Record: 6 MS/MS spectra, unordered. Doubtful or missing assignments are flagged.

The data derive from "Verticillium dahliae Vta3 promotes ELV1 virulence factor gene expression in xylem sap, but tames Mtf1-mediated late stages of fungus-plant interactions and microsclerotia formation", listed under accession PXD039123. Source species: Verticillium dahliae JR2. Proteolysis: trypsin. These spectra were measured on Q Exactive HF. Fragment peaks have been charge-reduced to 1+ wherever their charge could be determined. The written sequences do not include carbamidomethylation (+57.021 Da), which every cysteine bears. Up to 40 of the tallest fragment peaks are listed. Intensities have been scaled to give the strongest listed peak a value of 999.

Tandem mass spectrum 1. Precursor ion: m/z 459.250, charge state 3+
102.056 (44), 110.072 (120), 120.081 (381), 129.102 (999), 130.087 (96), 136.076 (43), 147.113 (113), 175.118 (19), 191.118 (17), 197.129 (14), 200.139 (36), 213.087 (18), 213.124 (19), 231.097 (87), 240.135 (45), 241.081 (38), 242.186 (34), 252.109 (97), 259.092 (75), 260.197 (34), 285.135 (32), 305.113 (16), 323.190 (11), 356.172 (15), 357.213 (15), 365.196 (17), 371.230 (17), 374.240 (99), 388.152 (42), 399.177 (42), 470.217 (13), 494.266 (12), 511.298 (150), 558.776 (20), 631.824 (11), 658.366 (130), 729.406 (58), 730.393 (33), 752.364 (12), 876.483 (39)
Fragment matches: immonium E = 102.056, immonium H = 110.072, immonium F = 120.081, y1-H2O = 129.102, y1-NH3 = 130.087, y1 = 147.113, EE-CO internal = 231.097, EE-H2O internal = 241.081, b2 = 242.186, HN internal = 252.109, EE internal = 259.092, y2 = 260.197, FH internal = 285.135, AFH internal = 356.172, y3-NH3 = 357.213, HNL internal = 365.196, b3 = 371.230, y3 = 374.240, FHN internal = 399.177, AFHN internal = 470.217, y4-NH3 = 494.266, y4 = 511.298, b9²⁺ = 558.776, y10²⁺ = 631.824, y5 = 658.366, y6 = 729.406, y7 = 876.483
Best match: IKEEFAFHNLK 0.99
Intensity explained: 90%; Cleavages seen: 10 of 10

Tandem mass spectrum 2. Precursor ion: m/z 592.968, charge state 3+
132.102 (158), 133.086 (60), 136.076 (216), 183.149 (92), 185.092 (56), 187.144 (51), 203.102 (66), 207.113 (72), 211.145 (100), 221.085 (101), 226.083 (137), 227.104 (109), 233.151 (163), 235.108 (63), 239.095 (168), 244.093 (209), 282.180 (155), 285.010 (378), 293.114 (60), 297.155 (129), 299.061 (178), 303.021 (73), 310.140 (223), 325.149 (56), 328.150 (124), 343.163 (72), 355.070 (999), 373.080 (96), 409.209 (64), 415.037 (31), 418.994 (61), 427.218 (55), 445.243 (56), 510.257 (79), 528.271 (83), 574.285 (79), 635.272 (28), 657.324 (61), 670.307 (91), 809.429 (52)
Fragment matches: y1 = 132.102, immonium Y = 136.076, b2-H2O = 226.083, y2 = 233.151, b2 = 244.093, PLA internal = 282.180, PET-H2O internal = 310.140, b3-H2O = 325.149, PET internal = 328.150, b3 = 343.163, VPET internal = 427.218, PLAY internal = 445.243, PETVT internal = 528.271, PLAYE internal = 574.285, b6 = 670.307
Best match: ENVPETVTPLAYETTI 0.90
Intensity explained: 37%; Cleavages seen: 5 of 15

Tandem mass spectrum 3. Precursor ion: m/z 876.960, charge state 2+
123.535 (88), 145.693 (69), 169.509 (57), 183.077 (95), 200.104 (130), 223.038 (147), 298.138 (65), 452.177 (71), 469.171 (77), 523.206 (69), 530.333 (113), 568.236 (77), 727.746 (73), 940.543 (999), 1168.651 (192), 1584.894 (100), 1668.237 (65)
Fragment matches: b2-NH3 = 183.077, b2 = 200.104, PEA internal = 298.138, b5-NH3 = 469.171, y5 = 530.333, b6-NH3 = 568.236, y9 = 940.543, y11 = 1168.651
Best match: AQDNGVEVPEAIAAQLK 0.90
Intensity explained: 70%; Cleavages seen: 4 of 16

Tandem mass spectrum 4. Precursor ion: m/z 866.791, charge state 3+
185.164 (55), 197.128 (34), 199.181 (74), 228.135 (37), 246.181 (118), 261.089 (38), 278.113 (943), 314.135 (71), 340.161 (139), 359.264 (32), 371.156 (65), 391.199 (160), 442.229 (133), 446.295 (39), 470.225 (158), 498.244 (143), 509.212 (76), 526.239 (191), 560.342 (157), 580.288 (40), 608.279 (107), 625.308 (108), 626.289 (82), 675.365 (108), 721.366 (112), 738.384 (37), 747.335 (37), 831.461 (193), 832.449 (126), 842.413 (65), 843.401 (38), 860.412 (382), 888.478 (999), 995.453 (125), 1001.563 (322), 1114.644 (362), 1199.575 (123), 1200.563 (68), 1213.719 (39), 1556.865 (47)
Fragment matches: VP internal = 197.128, NI internal = 228.135, y2 = 246.181, b2-NH3 = 261.089, b2 = 278.113, PTD internal = 314.135, PAGN internal = 340.161, y3 = 359.264, PTDG internal = 371.156, b3 = 391.199, y4 = 446.295, PTDGV internal = 470.225, PAGNW internal = 526.239, y5 = 560.342, PAGNWV internal = 625.308, y6 = 675.365, y8 = 831.461, b8-H2O = 842.413, b8-NH3 = 843.401, b8 = 860.412, y9 = 888.478, y10 = 1001.563, y11 = 1114.644, b12 = 1199.575, y12 = 1213.719
Best match: YNIPTDGVPAGNWVLLGGVDNSIVK 0.99
Intensity explained: 80%; Cleavages seen: 14 of 24

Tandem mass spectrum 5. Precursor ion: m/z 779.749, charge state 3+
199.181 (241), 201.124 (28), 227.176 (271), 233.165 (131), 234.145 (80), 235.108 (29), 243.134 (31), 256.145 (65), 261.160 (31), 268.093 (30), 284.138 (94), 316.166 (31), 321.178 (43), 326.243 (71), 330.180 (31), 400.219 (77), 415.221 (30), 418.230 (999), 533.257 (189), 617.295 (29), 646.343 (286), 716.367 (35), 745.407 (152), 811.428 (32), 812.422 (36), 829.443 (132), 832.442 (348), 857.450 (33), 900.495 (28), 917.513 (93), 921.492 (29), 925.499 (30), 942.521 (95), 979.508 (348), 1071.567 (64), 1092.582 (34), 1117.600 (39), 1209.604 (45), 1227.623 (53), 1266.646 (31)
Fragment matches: a2 = 199.181, SL internal = 201.124, b2 = 227.176, LF-CO internal = 233.165, y2 = 234.145, FS internal = 235.108, IE internal = 243.134, LF internal = 261.160, y3 = 321.178, b3 = 326.243, y4-H2O = 400.219, SVLD internal = 415.221, y4 = 418.230, y5 = 533.257, y6 = 646.343, y7 = 745.407, b8-H2O = 811.428, b8-NH3 = 812.422, b8 = 829.443, y8 = 832.442, b9-NH3 = 925.499, b9 = 942.521, y9 = 979.508, b10 = 1071.567, y10 = 1092.582, b12-H2O = 1227.623, y12 = 1266.646
Best match: LLVSSNSQIESSLFSVLDPSSK 0.90
Intensity explained: 87%; Cleavages seen: 14 of 21

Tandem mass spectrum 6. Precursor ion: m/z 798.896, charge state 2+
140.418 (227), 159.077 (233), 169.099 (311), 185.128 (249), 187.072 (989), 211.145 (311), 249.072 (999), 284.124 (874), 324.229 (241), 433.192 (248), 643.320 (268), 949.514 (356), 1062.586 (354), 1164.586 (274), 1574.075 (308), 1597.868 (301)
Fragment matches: y2 = 249.072, PAD internal = 284.124, PLL internal = 324.229, y4 = 433.192, y6 = 643.320, b12 = 1164.586
Best match: GSAPADVERAPLLADD 0.60